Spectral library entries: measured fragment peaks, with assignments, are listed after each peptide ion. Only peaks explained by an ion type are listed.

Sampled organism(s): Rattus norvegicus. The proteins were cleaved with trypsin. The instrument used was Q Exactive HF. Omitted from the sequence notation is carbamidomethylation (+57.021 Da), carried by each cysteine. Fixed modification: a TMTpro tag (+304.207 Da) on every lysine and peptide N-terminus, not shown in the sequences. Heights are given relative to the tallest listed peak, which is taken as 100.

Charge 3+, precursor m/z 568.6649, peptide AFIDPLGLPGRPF
<peaks>
751.4305 100 b4
573.3140 73 y5
743.4197 55 y7
523.3197 36 b2
636.4037 18 b3
376.2513 15 b1
268.1634 14 int PLG
311.1824 13 int PGR
856.5032 11 y8
183.1490 11 int PL-CO
953.5557 10 y9
848.4832 9 b5
476.2611 7 y4
120.0807 7 F immonium
263.1389 6 y2
1018.5893 6 b7
686.3983 6 y6
211.1440 4 int PL
495.3246 4 a2
229.1181 3 int ID
556.2874 3 y5-NH3
608.4089 3 a3
112.0868 2 R-NH3 immonium
961.5664 2 b6
348.2566 2 a1
383.1926 2 int DPLG
402.2131 2 y3-NH3
</peaks>
Probability correct: 99%

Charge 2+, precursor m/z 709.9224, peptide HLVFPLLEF
<peaks>
801.4935 100 b4
654.4255 82 b3
555.3571 57 b2
442.2730 34 b1
183.1490 22 int PL-CO
211.1440 21 int PL
773.4992 20 a4
626.4306 20 a3
898.5462 20 b5
120.0807 19 F immonium
277.1181 13 y2-H2O
1011.6306 13 b6
243.1338 10 int LE
324.2280 8 int PLL
215.1389 7 int LE-CO
453.2703 6 int PLLE
358.2124 5 int FPL
166.0862 5 y1
245.1283 5 int FP
527.3621 4 a2
305.2142 4 cleaved tag
414.2783 4 a1
618.3491 3 y5
765.4210 3 y6
983.6354 3 a6
</peaks>
Probability correct: 99%

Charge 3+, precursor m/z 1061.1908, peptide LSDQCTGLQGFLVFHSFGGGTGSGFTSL
<peaks>
1364.6797 100 b10
1066.5164 89 b7
1179.5999 76 b8
120.0808 71 F immonium
748.4161 58 b4
620.3575 43 b3
1048.5049 42 b7-H2O
908.4462 41 b5
1511.7476 33 b11
1009.4948 31 b6
418.2986 27 b1
1624.8319 26 b12
219.1339 26 y2
189.0869 24 int TS
2715.3152 23 b24
2095.0598 23 b16
1723.9027 23 b13
110.0712 22 H immonium
2077.0476 21 b16-H2O
2698.3074 18 b24-NH3
2008.0273 17 b15
2299.1528 16 b18
2224.1228 15 b17-H2O
2413.1946 14 b20
1151.6050 13 a8
161.0920 12 int TS-CO
171.0764 12 int TS-H2O
2496.2307 12 b21-H2O
2640.2859 12 b23-H2O
505.3305 12 b2
320.1816 11 y3
2658.2976 10 b23
</peaks>
Probability correct: 99%